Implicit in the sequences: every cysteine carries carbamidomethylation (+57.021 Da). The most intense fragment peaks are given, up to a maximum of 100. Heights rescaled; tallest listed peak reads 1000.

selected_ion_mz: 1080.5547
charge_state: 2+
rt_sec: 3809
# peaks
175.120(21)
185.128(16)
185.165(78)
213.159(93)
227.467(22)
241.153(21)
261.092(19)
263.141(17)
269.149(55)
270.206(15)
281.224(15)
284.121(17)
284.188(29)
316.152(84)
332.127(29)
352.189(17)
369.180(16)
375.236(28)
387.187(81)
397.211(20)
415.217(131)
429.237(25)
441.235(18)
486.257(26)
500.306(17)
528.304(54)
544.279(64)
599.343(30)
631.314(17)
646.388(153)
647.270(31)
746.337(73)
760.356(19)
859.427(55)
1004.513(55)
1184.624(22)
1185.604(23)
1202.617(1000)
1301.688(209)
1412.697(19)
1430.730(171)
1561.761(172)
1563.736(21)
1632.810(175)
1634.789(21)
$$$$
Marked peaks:
175.120  y1+ +R
375.236  y3+ +SL
646.388  y6+ +TGL
1004.513  y9+ +GWD
1202.617  y11+ +PT
1301.688  y12+ +V
1430.730  y13+ +E
1561.761  y14+ +M
1632.810  y15+ +A
213.159  b2+ +LV
415.217  b4+ +SD
528.304  b5+ +I
599.343  b6+ +A
859.427  b8+ +ME
544.279  y10-H2O++
1184.624  y11-H2O+
1185.604  y11-NH3+
397.211  b4-H2O+
185.165  a2+
500.306  a5+
185.128  internal IA
261.092  internal ME
316.152  internal SDI
332.127  internal AME
387.187  internal SDIA
Rank 1: LVSDIAMEVPTGWDTGLSLR 99%
Formula: C95H154N24O31S
Share of listed intensity explained: 85%
Source protein: Bacterial surface antigen (D15) domain-containing protein (MXAN_1188, Q1DD26)
Protein's organism: Myxococcus xanthus
Order not fixed by the main ion series: L1-V2, S3-D4, P10-T11, G12-D14, T15-L17, S18-L19

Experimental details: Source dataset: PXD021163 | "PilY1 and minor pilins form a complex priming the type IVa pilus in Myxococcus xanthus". Species of origin: Myxococcus xanthus DK 1622. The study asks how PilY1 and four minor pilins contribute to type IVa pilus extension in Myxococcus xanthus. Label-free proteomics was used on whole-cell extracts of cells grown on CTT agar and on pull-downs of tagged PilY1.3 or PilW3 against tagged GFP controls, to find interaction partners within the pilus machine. The digest was prepared with trypsin. Spectra were acquired on Q Exactive.